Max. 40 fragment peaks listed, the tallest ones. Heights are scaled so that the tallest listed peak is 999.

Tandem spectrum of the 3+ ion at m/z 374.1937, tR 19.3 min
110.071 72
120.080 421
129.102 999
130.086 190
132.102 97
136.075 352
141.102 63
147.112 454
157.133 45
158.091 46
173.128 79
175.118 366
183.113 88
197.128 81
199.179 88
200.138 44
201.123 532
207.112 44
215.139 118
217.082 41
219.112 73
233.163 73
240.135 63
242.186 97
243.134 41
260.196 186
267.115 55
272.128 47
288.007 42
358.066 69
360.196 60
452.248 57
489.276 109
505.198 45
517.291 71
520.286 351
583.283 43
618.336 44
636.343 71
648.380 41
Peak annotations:
y1 +R 175.118
y4 +PTF 520.286
y5 +K 648.380
y1-NH3 158.091
b5-H2O 583.283
a2 201.123
F immonium 120.080
Peptide: DLDEKPTFR, 60%; VEQQDNFLK, 5%
Measured neutral mass: 1119.559 Da

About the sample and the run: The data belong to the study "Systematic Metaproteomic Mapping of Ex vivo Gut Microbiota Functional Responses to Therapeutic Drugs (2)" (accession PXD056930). Ex vivo fecal microbiota cultured with drugs; proteins trypsin-digested; label-free nanoLC-MS/MS on C18 tip column, 1 h gradient, Orbitrap Exploris 480, DDA top-15 HCD. The digest was prepared with trypsin. Fragmentation was carried out by HCD, with Orbitrap Exploris 480 as the instrument.